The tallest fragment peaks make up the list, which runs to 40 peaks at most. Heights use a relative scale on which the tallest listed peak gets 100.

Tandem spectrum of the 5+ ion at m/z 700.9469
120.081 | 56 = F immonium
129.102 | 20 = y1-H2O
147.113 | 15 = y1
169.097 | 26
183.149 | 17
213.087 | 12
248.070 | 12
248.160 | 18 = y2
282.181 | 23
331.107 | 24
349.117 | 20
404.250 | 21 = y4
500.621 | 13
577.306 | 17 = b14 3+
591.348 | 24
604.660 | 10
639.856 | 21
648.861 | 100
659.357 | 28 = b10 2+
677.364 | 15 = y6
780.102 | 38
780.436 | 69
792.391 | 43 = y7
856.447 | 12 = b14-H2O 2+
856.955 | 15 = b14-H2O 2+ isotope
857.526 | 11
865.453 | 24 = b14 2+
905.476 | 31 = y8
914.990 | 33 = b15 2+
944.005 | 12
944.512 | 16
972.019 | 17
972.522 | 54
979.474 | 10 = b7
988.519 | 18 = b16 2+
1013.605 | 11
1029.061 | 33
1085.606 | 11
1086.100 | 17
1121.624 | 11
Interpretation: WAREH(+57.02)LEKPIPIDSVFTQDEM(+15.99)IDC(+57.02)IGVTK
Estimated confidence: 0.20
Not ruled out: WARE(+57.02)HLEKPIPIDSVFTQDEM(+15.99)IDC(+57.02)IGVTK, probability 0.05; WAREHLE(+57.02)KPIPIDSVFTQDEM(+15.99)IDC(+57.02)IGVTK, probability 0.05
Observed mass: 3499.698 Da

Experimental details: The sample was prepared from Trichoplusia ni. Experimental condition: strain: High Five cells; material: purified recombinant human UBR4/KCMF1/CALM1 complex with copurified insect proteins; extract: HisTrap affinity and size-exclusion purification. Enzymatic digestion was performed using trypsin. Spectra were acquired by HCD fragmentation; the instrument was Orbitrap Exploris 480.